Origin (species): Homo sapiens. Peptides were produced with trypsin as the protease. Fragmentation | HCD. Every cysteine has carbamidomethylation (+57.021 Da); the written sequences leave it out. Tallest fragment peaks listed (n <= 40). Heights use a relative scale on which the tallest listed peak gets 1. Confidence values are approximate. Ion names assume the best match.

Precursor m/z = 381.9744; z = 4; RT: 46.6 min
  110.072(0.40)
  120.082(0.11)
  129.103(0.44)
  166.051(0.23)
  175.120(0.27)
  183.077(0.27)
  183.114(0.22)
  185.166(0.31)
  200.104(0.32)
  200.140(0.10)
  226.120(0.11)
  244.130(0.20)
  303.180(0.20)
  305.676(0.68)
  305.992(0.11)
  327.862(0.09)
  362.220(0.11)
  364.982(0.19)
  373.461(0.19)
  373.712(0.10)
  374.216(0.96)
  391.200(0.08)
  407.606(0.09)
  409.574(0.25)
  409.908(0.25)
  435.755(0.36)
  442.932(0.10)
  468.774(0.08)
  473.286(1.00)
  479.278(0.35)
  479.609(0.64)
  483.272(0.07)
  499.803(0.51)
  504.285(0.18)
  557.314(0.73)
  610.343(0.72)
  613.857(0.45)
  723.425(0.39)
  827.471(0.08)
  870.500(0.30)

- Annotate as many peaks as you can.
  y1: 175.120
y2: 303.180
y3: 374.216
y4: 473.286
y5: 610.343
y5++: 305.676
y6: 723.425
y6++: 362.220
y7: 870.500
y7++: 435.755
y8++: 499.803
y9++: 557.314
y10++: 613.857
y10+++: 409.574
b2: 200.104
b2-NH3: 183.077
internal-DK: 244.130
internal-DKF: 391.200
internal-LDKF: 504.285
immonium H: 110.072
immonium F: 120.082
y10+++ iso1: 409.908

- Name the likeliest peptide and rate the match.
  AQVLDKFIHVAQR
Chance of being right: 0.99

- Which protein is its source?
  RAS guanyl-releasing protein 4 (RASGRP4, Q8TDF6), residues 268 to 280.

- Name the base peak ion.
  Ion: y4. m/z: 473.286. Corresponds to the last 4 residues (VAQR), charge 1+.

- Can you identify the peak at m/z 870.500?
  The m/z 870.500 peak is y7, meaning the last 7 residues (FIHVAQR), charge 1+.